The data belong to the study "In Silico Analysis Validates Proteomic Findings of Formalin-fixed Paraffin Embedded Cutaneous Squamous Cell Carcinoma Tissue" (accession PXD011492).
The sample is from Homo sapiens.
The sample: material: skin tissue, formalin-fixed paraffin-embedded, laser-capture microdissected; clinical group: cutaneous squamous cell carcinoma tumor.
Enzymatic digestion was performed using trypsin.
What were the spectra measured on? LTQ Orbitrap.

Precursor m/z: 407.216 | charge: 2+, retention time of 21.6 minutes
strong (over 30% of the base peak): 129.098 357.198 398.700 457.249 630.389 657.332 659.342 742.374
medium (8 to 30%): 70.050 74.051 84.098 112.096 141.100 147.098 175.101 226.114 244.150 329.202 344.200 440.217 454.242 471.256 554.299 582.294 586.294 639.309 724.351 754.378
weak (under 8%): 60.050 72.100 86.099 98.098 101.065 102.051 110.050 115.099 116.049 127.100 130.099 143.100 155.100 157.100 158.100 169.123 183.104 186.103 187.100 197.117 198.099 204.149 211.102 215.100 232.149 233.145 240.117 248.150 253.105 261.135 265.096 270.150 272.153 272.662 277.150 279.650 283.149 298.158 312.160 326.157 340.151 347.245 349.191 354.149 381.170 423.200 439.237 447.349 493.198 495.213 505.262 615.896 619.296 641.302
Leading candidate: RAEPQGR, near certain
Mods: none
Calculated mass: 812.4253 Da
Explained intensity: 34%
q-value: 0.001
Protein: Telomerase RNA component interacting RNase (TRIR, Q9BQ61)
Position in protein: 7-13
Matched peaks:
- 398.700: precursor-NH3++
- 439.237: y4-H2O
- 440.217: y4-NH3
- 454.242: b4
- 457.249: y4
- 554.299: a5
- 582.294: b5
- 586.294: y5
- 639.309: b6
- 657.332: y6